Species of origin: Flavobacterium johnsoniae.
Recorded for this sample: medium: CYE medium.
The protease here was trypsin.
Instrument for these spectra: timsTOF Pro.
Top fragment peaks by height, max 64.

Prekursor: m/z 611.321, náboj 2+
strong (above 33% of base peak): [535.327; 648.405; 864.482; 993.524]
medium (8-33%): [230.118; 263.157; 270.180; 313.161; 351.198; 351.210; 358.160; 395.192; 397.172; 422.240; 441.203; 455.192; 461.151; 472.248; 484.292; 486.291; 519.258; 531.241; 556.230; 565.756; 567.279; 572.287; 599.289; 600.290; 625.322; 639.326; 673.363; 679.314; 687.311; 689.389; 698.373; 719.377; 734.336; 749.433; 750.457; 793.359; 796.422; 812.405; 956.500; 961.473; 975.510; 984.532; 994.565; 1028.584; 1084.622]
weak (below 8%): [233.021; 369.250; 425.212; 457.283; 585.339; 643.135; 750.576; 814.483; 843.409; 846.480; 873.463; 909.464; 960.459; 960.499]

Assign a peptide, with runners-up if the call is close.
DIEDTILAFGK
ID confidence: 0.99

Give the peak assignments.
{"351.198": "y3", "358.160": "b3", "422.240": "y4", "535.327": "y5", "556.230": "b5-H2O", "648.405": "y6", "687.311": "b6", "846.480": "y8-H2O", "864.482": "y8", "975.510": "y9-H2O", "993.524": "y9"}